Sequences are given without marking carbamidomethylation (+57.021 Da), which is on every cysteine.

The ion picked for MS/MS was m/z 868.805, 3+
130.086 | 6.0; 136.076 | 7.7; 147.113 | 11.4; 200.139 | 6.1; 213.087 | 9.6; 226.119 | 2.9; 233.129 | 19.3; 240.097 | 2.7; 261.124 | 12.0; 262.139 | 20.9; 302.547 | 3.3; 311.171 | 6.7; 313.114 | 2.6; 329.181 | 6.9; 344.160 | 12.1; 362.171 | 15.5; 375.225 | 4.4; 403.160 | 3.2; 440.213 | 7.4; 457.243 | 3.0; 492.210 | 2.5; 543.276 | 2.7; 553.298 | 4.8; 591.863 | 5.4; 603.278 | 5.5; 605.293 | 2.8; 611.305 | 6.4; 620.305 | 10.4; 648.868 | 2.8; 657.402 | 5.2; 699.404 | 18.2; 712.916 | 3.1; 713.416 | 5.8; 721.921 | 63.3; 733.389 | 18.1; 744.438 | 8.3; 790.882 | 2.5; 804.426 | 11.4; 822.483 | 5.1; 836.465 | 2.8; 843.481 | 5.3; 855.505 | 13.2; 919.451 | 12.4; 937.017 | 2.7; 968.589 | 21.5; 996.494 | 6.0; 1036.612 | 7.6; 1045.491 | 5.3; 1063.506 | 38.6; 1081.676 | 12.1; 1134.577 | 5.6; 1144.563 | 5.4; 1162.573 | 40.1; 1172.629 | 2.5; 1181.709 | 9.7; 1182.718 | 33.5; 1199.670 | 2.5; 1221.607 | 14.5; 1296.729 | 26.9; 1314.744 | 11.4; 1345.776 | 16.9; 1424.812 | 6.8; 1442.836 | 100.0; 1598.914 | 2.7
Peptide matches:
1. KAEQYLADSGVPYTIIRPGGLLDK, 99%
Formula: C118H190N30O36 | Share of listed intensity explained: 80% | Bond coverage: 19 of 23 | Organism: Cajanus cajan | Order not shown by the fragments: K1-A2, P18-L21
Annotation: y1-NH3+ at 130.086, imm. Y at 136.076, y1+ at 147.113, b2+ at 200.139, PY-CO internal at 233.129, PY internal at 261.124, y2+ at 262.139, b3-H2O+ at 311.171, b3+ at 329.181, PYT-H2O internal at 344.160, PYT internal at 362.171, y3+ at 375.225, b4-NH3+ at 440.213, b4+ at 457.243, AEQY internal at 492.210, PGGLLD internal at 553.298, y11++ at 591.863, b5-NH3+ at 603.278, b5+ at 620.305, y7+ at 699.404, y13-H2O++ at 712.916, y13++ at 721.921, b6+ at 733.389, PYTIIR internal at 744.438, b7+ at 804.426, y16++ at 843.481, y8+ at 855.505, b8+ at 919.451, y9+ at 968.589, b10-H2O+ at 1045.491, b10+ at 1063.506, y10+ at 1081.676, a11+ at 1134.577, b11-H2O+ at 1144.563, b11+ at 1162.573, y11+ at 1182.718, y12+ at 1345.776, y13+ at 1442.836, y15+ at 1598.914

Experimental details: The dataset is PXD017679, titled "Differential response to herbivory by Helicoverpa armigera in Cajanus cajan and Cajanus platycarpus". Sample: Cajanus cajan. Experimental condition: material: leaf. Digestion was done with trypsin. Data acquired on Q Exactive HF.